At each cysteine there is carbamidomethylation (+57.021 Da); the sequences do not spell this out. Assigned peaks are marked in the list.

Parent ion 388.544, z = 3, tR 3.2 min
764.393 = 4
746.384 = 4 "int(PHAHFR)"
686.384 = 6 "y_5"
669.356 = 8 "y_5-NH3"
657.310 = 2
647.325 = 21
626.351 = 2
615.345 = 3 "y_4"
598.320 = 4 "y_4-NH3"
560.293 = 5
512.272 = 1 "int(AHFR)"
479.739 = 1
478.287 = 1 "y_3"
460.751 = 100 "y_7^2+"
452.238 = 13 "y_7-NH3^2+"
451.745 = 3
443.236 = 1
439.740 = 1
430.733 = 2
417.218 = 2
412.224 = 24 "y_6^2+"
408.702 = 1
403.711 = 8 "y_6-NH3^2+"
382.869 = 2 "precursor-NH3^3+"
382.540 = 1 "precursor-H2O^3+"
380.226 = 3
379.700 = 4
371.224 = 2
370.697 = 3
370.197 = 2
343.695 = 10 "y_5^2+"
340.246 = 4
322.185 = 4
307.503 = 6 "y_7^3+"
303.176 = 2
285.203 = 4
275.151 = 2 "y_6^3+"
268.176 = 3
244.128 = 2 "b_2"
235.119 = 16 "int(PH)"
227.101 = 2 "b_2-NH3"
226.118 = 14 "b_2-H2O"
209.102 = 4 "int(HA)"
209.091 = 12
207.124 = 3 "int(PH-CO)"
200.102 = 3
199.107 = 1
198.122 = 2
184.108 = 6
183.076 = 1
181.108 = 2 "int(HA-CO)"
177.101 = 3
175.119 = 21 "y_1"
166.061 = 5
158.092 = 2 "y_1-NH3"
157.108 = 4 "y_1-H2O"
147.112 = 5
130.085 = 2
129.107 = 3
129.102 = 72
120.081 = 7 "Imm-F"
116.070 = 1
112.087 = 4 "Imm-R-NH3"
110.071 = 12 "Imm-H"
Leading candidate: DKPHAHFRR
ID confidence: 98%
Formula: C51H78N20O12
Matched intensity: 59%
Cleavages seen: 6 of 8

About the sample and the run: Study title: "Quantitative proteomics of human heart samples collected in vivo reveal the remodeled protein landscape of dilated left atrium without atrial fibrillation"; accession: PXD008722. The specimen is from Homo sapiens. Conditions of this sample: material: right atrium biopsy; clinical group: mitral valve regurgitation; fraction: 10. Enzymatic digestion was performed using trypsin. Instrument: Q Exactive, HCD.